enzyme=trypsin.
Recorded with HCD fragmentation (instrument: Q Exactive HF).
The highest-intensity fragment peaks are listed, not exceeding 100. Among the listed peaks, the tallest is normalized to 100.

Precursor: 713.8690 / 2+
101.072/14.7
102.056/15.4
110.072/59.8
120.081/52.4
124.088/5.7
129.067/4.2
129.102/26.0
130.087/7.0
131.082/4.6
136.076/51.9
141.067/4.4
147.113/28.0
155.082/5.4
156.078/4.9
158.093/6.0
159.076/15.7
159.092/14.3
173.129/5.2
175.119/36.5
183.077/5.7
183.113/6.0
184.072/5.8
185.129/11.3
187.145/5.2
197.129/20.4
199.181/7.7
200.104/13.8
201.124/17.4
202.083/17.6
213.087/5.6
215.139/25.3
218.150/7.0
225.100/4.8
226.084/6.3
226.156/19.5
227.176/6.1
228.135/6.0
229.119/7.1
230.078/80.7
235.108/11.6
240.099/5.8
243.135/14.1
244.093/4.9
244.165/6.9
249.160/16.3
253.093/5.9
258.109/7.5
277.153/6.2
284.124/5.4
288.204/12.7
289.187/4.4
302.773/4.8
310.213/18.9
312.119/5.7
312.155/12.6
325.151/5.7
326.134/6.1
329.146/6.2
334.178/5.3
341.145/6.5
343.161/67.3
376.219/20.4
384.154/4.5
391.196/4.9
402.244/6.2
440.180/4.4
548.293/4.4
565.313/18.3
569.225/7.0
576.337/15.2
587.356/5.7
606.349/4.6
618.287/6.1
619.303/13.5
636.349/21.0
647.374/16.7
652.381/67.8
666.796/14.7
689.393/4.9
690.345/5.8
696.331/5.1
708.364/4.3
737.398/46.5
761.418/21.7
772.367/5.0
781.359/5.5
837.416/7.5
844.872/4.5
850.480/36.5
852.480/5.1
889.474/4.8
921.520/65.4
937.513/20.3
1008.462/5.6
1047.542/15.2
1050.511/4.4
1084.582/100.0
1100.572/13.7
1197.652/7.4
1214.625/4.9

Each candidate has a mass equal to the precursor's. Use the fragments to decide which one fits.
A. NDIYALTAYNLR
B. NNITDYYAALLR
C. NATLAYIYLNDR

Option: A; peptide: NDIYALTAYNLR. Series b and y, matched ions: 13 for A, 2 for B and 1 for C.

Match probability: 99%
Annotated peaks: y1 175.12; y2 288.20; y3 402.24; y4 565.31; y5 636.35; y6 737.40; y7 850.48; y8 921.52; y9 1084.58; y10 1197.65; b2 230.08; b3 343.16; b6 690.35; y1-NH3 158.09; b3-H2O 325.15; b3-NH3 326.13; b9-NH3 1008.46; a2 202.08; int(YNL) 391.20; immonium Y 136.08
Likely interfering peptide: QAEQELADAHEQLNEVSAQNASISAAK/4 at m/z 713.84, with y1 147.11; b2 200.10; y2 218.15; y3 289.19; b3 329.15; y4 376.22; y6 576.34; y7 647.37; y8 761.42; y9 889.47; y11 1047.54